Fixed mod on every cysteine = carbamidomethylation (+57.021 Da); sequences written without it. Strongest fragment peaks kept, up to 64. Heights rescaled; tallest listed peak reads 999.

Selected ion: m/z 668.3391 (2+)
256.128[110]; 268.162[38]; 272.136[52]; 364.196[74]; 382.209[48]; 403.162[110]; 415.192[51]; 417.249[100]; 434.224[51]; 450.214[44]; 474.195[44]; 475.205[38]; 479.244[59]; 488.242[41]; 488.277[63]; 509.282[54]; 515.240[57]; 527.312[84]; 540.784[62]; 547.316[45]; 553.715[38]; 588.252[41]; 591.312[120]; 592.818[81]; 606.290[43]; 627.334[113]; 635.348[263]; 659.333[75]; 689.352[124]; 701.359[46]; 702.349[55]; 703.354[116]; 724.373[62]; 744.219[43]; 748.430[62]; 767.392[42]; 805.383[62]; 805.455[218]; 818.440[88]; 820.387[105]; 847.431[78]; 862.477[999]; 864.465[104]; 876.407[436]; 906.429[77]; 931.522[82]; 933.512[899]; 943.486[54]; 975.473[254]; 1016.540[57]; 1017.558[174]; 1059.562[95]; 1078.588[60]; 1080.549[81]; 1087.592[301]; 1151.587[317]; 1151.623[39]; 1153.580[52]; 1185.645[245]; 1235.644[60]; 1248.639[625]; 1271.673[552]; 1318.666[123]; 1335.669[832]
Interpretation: SPAM[Oxidation]AGGLFAIER - 99%
Modified residues: oxidation on M4
Molecular formula: C58H94N16O18S
Calculated monoisotopic mass: 1334.6653 Da
Mass error: -1.2 ppm
Matched intensity: 54%
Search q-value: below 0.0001
Neutral mass: 1334.664 Da
Order taken from the database: I11-R13
Peak labels: 256.128 b3+, 403.162 b4+, 417.249 y3+, 474.195 b5+, 488.277 y4+, 540.784 y10++, 588.252 b7+, 635.348 y5+, 659.333 precursor-H2O++, 748.430 y6+, 805.455 y7+, 862.477 y8+, 933.512 y9+, 1080.549 y10+, 1087.592 y11-CH4SO+, 1151.587 y11+, 1248.639 y12+, 1335.669 precursor+

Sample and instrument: Protein cleavage by trypsin. Measured on timsTOF Pro.